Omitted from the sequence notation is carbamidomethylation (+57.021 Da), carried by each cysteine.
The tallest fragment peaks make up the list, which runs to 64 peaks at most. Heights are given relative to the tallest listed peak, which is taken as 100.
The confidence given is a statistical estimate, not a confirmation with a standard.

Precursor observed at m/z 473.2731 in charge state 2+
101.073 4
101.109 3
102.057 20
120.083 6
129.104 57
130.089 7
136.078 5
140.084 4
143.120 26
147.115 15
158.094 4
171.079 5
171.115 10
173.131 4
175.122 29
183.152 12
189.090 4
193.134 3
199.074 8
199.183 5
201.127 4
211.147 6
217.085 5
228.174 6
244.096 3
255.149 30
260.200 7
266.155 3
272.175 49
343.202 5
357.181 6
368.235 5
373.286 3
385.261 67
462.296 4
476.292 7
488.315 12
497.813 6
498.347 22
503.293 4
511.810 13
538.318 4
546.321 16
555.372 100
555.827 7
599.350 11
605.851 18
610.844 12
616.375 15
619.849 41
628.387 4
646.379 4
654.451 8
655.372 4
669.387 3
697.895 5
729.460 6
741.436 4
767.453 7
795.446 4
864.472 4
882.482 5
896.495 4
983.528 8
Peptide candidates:
* ESIQDLIK - 90%
Modifications: none
Elemental formula: C41H72N10O15
Calculated monoisotopic mass: 944.5179 Da
Error: +14.6 ppm
Matched intensity: 22%
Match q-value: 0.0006
Source protein: Uncharacterized protein (CNY62_02905, A0A291BW23)
Residues: 1026-1033
Protein's organism: Brochothrix thermosphacta
Order taken from the database: E1-S2
Interpreted peaks:
- 101.073: Q immonium
- 101.109: K immonium
- 102.057: a1+
- 129.104: y1-H2O+
- 130.089: y1-NH3+
- 147.115: y1+
- 189.090: a2+
- 199.074: b2-H2O+
- 217.085: b2+
- 260.200: y2+
- 373.286: y3+
- 488.315: y4+
- 599.350: y5-NH3+
- 616.375: y5+
- 729.460: y6+
Another precursor seems to contribute: KVDEIRPLASEVGILPR/4 at m/z 473.79, with y1+ 175.122, b2+ 228.174, y2+ 272.175, b3+ 343.202, y3+ 385.261, y4+ 498.347, y5+ 555.372, b6+ 741.436

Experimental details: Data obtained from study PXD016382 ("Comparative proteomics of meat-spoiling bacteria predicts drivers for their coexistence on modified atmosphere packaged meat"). Sample details: material: bacterial cells; medium: meat simulation medium; time: exponential growth phase. Digestion: trypsin. Fragmentation was carried out by HCD, with Q Exactive HF-X as the instrument.